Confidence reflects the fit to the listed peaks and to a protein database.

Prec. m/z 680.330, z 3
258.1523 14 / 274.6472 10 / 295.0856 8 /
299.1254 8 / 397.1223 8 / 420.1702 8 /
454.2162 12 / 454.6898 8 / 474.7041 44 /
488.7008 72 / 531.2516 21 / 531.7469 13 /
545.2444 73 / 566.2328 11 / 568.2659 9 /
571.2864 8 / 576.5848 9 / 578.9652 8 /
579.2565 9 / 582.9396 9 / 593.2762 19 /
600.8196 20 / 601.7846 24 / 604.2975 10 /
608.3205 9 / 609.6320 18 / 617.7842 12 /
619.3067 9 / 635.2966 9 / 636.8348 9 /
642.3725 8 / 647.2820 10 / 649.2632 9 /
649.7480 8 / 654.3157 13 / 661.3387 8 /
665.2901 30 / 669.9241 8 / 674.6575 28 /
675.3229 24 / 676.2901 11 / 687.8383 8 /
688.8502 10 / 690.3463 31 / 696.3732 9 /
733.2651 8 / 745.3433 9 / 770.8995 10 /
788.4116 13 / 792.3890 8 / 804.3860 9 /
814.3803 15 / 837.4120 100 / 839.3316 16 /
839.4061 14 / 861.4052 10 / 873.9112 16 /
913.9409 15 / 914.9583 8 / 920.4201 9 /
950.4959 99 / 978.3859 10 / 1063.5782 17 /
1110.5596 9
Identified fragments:
y5	619.31
y6 +A	690.35
y7 +F	837.41
y8 +L	950.50
y9 +L	1063.58
y10++ +H	600.82
y11++ +C[+71.0371]	687.84
y15++	913.94
y15+++	609.63
b6	665.29
b7 +C[+71.0371]	839.33
b7++	420.17
b8++ +H	488.70
b9++ +L	545.24
b10++ +L	601.78
b11++ +F	675.32
b6-H2O	647.28
b15-NH3++	873.91
p-NH3+++	674.66
Match: PDDHTVC[+71.0371]HLLFANQTEK (0.99)
Mods: propionamide on C7 | Chemical formula: C88H135N25O29S | Calculated monoisotopic mass: 2037.9578 Da | Share of listed intensity explained: 56% | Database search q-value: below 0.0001 | From protein: NADH-cytochrome b5 reductase 3 (CYB5R3, P00387) | Location: 198-214 | Cleavage: one end was not made by the enzyme

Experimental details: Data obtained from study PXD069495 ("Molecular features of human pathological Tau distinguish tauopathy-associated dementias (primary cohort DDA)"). The sample analysed here came from Homo sapiens. Recorded for this sample: material: cerebral cortex; clinical group: chronic traumatic encephalopathy; extract: sarkosyl-insoluble fraction. Protease used: trypsin. Acquisition was done on timsTOF Pro.